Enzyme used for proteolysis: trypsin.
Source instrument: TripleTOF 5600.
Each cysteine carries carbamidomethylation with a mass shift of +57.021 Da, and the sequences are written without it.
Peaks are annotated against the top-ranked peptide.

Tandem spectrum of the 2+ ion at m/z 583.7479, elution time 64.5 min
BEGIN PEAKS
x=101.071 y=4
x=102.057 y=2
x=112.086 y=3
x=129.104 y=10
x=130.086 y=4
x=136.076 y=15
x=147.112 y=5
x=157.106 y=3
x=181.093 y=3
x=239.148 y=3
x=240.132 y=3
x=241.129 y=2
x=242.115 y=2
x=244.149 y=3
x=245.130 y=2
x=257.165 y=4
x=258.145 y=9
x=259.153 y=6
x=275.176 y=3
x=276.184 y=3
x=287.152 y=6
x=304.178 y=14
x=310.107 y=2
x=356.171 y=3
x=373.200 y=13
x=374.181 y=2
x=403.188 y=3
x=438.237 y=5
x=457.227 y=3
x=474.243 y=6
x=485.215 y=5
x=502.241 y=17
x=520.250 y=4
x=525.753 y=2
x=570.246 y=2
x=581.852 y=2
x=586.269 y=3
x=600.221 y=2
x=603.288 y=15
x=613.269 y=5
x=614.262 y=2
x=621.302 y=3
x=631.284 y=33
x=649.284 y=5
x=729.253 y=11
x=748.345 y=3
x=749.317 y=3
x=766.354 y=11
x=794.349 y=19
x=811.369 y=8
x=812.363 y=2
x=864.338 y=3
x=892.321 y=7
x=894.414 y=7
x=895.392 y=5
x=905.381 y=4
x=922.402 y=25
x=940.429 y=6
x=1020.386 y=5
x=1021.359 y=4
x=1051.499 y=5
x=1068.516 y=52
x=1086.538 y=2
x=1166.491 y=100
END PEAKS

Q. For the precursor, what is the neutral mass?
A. That works out to 1165.481 Da: (m/z − 1.00728) × 2.

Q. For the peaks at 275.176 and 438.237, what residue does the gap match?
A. The observed gap, 163.061, agrees with the residue mass of tyrosine (Y), 163.063.

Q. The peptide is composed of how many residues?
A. A total of 8 residues.

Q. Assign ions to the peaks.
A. {"y1": 147.112, "y2": 275.176, "y3": 438.237, "b2": 304.178, "b4": 600.221, "b5": 729.253, "b6": 892.321, "b7": 1020.386, "y1-H2O": 129.104, "y1-NH3": 130.086, "y2-NH3": 258.145, "b2-NH3": 287.152, "b3-H3PO4": 373.200, "b4-H3PO4": 502.241, "b5-H3PO4": 631.284, "b6-H3PO4": 794.349, "b7-H3PO4": 922.402, "a2": 276.184, "precursor": 1166.491, "Q immonium": 101.071, "E immonium": 102.057, "R-NH3 immonium": 112.086, "Y immonium": 136.076}

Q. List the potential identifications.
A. {"RFS[Phospho]EEYQK": 0.99}

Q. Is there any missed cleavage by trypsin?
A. Yes; the enzyme missed 1, after R1.